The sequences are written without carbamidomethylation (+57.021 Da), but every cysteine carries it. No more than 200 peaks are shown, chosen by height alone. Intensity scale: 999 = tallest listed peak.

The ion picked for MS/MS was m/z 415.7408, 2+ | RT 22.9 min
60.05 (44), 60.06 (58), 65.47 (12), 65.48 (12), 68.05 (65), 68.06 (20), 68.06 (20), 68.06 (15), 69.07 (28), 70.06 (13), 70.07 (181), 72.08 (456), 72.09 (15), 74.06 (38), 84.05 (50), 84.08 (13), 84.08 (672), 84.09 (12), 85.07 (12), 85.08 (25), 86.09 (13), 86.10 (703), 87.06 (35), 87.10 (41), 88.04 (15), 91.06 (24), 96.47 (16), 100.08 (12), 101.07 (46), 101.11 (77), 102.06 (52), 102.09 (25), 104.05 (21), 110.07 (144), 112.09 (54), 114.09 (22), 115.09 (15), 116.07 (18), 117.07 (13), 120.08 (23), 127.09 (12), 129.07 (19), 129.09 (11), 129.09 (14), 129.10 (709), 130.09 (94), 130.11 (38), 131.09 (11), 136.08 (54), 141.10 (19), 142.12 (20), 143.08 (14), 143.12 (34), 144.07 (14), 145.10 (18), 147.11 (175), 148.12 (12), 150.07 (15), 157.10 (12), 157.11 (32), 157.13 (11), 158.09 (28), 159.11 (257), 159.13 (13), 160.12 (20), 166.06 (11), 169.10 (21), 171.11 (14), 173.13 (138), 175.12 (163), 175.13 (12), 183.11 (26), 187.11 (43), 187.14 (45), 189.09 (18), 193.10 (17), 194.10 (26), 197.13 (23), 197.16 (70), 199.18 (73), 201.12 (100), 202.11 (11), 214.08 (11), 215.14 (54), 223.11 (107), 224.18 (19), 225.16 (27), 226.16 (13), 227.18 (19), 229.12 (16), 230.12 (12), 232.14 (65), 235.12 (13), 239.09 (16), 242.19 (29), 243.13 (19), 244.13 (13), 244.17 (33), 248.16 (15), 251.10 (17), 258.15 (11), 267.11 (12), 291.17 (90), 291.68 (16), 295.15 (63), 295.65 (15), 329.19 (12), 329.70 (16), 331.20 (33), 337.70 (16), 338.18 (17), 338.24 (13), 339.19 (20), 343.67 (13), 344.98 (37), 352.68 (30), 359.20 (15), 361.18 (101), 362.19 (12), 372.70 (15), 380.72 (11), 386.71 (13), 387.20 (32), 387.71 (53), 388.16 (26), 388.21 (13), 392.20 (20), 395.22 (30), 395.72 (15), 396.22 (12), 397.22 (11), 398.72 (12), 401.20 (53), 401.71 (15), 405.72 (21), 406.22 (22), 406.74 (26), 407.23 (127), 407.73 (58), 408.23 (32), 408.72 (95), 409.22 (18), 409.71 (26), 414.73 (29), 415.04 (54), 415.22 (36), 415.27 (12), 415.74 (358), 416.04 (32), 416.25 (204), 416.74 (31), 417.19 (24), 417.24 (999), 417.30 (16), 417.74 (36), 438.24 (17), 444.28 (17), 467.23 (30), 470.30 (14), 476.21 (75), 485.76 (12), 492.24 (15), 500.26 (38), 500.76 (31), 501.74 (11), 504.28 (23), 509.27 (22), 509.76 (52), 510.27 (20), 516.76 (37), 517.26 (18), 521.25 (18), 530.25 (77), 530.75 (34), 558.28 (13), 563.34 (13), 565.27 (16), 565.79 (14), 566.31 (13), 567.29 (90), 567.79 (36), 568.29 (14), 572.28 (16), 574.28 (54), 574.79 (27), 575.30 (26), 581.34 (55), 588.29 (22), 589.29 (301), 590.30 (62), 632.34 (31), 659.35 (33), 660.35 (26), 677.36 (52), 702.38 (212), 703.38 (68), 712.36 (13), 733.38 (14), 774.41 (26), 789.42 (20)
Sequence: KILDEGR [99%]
Modified residues: none
Molecular formula: C35H63N11O12
Precursor error: +1.5 ppm
Explained intensity: 32%
Backbone bonds with an ion: 6 of 6
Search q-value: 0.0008
Protein match: leucine--tRNA ligase (lars-2, A8XE78)
Interpreted peaks:
m/z 84.05: immonium E-18
m/z 84.08: immonium K-17
m/z 85.08: immonium K-17 iso1
m/z 86.10: immonium L/I
m/z 87.10: immonium L/I iso1
m/z 88.04: immonium D
m/z 101.11: a1
m/z 102.06: immonium E
m/z 112.09: immonium R-17
m/z 157.11: y1-18
m/z 158.09: y1-17
m/z 175.12: y1
m/z 224.18: b2-18
m/z 225.16: b2-17
m/z 232.14: y2
m/z 242.19: b2
m/z 295.15: y5^2
m/z 295.65: y5^2 iso1
m/z 338.24: b3-17
m/z 361.18: y3
m/z 362.19: y3 iso1
m/z 407.23: p-17^2
m/z 407.73: p-17^2 iso1
m/z 408.23: p-17^2 iso2
m/z 415.74: p^2
m/z 470.30: b4
m/z 476.21: y4
m/z 589.29: y5
m/z 590.30: y5 iso1
m/z 702.38: y6
m/z 703.38: y6 iso1

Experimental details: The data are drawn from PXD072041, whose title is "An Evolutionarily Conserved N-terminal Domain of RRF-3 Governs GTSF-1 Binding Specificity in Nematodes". Species listed for the study: Caenorhabditis briggsae and Pristionchus pacificus. Conditions of this sample: material: whole animals (gravid adults); genotype: wild type; treatment: IgG control (rabbit IgG); time: adult; extract: immunoprecipitation. Proteolysis: trypsin. Instrument used: Q Exactive Plus. Fragmentation used: HCD.